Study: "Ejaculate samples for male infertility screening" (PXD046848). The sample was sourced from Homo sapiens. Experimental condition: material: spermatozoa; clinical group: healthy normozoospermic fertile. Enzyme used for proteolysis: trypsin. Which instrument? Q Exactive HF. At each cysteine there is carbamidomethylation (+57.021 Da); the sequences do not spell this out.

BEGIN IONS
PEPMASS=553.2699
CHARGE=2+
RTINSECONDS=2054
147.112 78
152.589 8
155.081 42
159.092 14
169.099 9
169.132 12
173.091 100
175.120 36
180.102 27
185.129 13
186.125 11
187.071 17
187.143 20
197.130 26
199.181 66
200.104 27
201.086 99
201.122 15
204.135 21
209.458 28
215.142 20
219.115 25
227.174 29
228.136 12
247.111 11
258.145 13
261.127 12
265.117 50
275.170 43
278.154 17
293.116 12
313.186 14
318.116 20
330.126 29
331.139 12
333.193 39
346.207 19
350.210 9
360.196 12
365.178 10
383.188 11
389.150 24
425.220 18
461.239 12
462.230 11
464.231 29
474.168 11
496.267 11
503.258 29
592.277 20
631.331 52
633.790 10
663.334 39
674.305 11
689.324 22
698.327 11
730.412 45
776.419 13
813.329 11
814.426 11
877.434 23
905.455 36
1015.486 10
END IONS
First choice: AEELAQMWK
Confidence: 99%
PTMs: none
Elemental formula: C49H76N12O15S
Calculated mass: 1104.5274 Da
Error: -1.9 ppm
Intensity explained: 32%
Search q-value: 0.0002
Precursor neutral mass: 1104.525 Da
Order not shown by the fragments: A1-E2, A5-Q6
Explained peaks:
147.112 y1
159.092 Imm-W
173.091 a2
201.086 b2
313.186 internal LAQ
330.126 b3
333.193 y2
464.231 y3
663.334 y5
776.419 y6
905.455 y7